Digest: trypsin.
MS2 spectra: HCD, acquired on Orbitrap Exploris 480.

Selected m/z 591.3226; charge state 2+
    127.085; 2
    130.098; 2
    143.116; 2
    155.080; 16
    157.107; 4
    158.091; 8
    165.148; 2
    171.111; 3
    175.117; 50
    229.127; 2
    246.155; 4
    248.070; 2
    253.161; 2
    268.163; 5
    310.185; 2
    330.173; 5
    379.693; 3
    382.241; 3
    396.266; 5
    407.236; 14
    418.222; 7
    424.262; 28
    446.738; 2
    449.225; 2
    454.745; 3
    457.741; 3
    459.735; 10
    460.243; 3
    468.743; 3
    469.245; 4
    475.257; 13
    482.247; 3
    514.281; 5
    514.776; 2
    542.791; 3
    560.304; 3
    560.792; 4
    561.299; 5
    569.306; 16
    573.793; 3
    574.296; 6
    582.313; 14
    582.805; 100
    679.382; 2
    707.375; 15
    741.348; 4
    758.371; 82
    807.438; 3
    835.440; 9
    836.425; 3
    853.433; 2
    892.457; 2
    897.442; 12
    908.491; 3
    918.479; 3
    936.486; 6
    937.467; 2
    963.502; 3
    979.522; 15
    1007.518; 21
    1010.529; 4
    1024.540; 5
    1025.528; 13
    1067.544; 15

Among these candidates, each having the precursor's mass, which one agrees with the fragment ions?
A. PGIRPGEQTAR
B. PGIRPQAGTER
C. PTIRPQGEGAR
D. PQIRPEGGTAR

A; PGIRPGEQTAR. Looking at matched b and y ions, we get 17 for A, 10 for B, 6 for C and 8 for D.

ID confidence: firm
Explained peaks: 175.117 -> y1 | 246.155 -> y2 | 475.257 -> y4 | 758.371 -> y7 | 379.693 -> y7 2+ | 457.741 -> y8 2+ | 514.281 -> y9 2+ | 542.791 -> y10 2+ | 155.080 -> b2 | 268.163 -> b3 | 424.262 -> b4 | 707.375 -> b7 | 835.440 -> b8 | 418.222 -> b8 2+ | 936.486 -> b9 | 468.743 -> b9 2+ | 1007.518 -> b10 | 157.107 -> y1-H2O | 158.091 -> y1-NH3 | 229.127 -> y2-NH3 | 330.173 -> y3-NH3 | 741.348 -> y7-NH3 | 897.442 -> y8-NH3 | 449.225 -> y8-NH3 2+ | 1010.529 -> y9-NH3 | 1067.544 -> y10-NH3 | 407.236 -> b4-NH3 | 918.479 -> b9-H2O | 459.735 -> b9-H2O 2+ | 127.085 -> a2 | 396.266 -> a4 | 679.382 -> a7 | 807.438 -> a8 | 908.491 -> a9 | 979.522 -> a10 | 582.313 -> prec-H2O 2+ | 582.805 -> prec-NH3 2+ | 143.116 -> int(GI-CO) | 171.111 -> int(GI)